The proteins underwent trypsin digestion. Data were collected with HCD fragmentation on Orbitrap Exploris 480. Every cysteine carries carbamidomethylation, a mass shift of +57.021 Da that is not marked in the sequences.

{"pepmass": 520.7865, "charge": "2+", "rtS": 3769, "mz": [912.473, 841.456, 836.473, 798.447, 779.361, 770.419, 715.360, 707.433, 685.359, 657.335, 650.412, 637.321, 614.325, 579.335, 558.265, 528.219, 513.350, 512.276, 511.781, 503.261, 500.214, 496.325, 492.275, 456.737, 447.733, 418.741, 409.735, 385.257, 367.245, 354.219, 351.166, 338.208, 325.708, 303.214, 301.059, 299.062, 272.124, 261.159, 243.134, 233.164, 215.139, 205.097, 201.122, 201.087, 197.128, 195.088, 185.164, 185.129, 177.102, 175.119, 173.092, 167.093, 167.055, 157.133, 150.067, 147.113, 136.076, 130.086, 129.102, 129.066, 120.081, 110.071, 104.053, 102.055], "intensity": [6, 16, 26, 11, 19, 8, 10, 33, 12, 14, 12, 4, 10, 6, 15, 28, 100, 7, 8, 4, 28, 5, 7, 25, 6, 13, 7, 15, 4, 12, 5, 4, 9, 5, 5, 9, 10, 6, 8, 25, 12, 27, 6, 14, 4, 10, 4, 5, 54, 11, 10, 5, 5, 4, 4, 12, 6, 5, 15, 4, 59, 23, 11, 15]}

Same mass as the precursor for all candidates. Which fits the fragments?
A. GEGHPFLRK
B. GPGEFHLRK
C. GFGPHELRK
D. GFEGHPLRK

Final answer: D, GFEGHPLRK. Matched b and y ions per candidate: 4 for A, 4 for B, 7 for C and 13 for D.

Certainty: 0.99
Fragment annotation:
102.055: immonium E
110.071: immonium H
120.081: immonium F
129.102: y1-H2O
130.086: y1-NH3
147.113: y1
167.093: int GH-CO
177.102: a2
195.088: int GH
205.097: b2
303.214: y2
325.708: y5²⁺
354.219: y6²⁺
367.245: int PLR
409.735: y7-H2O²⁺
418.741: y7²⁺
447.733: b8²⁺
492.275: y8²⁺
496.325: y4-NH3
511.781: precursor-H2O²⁺
512.276: precursor-NH3²⁺
513.350: y4
528.219: b5
650.412: y5
707.433: y6
836.473: y7